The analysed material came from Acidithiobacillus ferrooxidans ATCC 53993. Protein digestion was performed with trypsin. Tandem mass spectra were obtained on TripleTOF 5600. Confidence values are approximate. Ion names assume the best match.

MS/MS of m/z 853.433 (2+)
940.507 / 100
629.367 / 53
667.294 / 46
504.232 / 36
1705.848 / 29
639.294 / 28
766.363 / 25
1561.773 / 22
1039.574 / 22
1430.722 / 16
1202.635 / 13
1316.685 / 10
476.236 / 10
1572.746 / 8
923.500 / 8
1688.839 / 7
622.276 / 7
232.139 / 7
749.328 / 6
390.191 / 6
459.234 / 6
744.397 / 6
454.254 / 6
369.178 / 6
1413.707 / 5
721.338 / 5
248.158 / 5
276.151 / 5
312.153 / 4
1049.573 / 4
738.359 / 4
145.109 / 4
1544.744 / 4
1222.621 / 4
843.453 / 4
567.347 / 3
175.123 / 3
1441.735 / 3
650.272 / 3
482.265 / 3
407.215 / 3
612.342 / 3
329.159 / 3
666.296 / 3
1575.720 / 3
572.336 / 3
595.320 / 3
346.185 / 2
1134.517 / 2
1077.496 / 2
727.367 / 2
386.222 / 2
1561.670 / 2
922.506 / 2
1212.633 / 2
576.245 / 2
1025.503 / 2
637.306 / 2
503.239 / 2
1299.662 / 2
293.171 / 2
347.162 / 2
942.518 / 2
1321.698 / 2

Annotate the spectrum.
232.139 (y2 +GR) | 346.185 (y3 +N) | 572.336 (y5 +LL) | 629.367 (y6 +G) | 744.397 (y7 +D) | 843.453 (y8 +V) | 940.507 (y9 +P) | 1039.574 (y10 +V) | 1202.635 (y11 +Y) | 1316.685 (y12 +N) | 1430.722 (y13 +N) | 276.151 (b1 +(+144.10)-M) | 390.191 (b2 +N) | 504.232 (b3 +N) | 667.294 (b4 +Y) | 766.363 (b5 +V) | 1077.496 (b8 +PVD) | 1134.517 (b9 +G) | 329.159 (y3-NH3) | 612.342 (y6-NH3) | 727.367 (y7-NH3) | 922.506 (y9-H2O) | 923.500 (y9-NH3) | 1299.662 (y12-NH3) | 1413.707 (y13-NH3) | 650.272 (b4-NH3) | 749.328 (b5-NH3) | 248.158 (a1) | 476.236 (a3) | 639.294 (a4) | 312.153 (PVD internal) | 145.109 (whole tag)

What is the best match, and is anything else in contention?
(+144.10)-MNNYVPVDGLLNGR, 0.99